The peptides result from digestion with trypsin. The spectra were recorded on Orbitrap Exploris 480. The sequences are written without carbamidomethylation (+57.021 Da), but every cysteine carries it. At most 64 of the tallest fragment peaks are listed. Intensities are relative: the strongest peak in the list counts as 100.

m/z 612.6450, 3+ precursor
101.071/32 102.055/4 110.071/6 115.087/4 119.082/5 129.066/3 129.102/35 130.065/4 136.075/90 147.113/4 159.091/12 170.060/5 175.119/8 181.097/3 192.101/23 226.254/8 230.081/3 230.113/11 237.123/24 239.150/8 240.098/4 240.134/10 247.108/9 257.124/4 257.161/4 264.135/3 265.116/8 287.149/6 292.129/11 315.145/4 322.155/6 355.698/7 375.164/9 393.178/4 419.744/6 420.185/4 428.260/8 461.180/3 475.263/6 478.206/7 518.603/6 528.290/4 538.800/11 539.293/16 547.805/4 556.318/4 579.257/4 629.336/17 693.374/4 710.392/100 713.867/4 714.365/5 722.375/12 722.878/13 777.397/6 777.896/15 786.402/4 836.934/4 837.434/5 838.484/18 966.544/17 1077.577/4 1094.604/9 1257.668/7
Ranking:
  YTQWYQQKPGQGPVR (99%)
Modifications: none
Calculated mass: 1834.9115 Da
Precursor error: +0.9 ppm
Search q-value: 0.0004
Measured neutral mass: 1834.913 Da
Order not fixed by the main ion series: P9-G10, G12-V14
Annotation: 101.071 Q immonium, 136.075 Y immonium, 159.091 W immonium, 175.119 y1, 230.113 internal TQ, 237.123 a2, 247.108 b2-H2O, 257.124 internal QQ, 257.161 y2-NH3, 264.135 internal YQ-CO, 265.116 b2, 287.149 internal QW-CO, 292.129 internal YQ, 315.145 internal QW, 355.698 y7++, 375.164 b3-H2O, 393.178 b3, 419.744 y8++, 420.185 internal YQQ, 428.260 y4, 475.263 y9-NH3++, 478.206 internal QWY, 539.293 y5-NH3, 547.805 y10++, 556.318 y5, 579.257 b4, 629.336 y11++, 693.374 y7-NH3, 710.392 y7, 713.867 y12-NH3++, 714.365 y12-NH3++ isotope, 722.375 y12++, 722.878 y12++ isotope, 777.896 y13-NH3++, 786.402 y13++, 836.934 y14++, 837.434 y14++ isotope, 838.484 y8, 966.544 y9, 1077.577 y10-NH3, 1094.604 y10, 1257.668 y11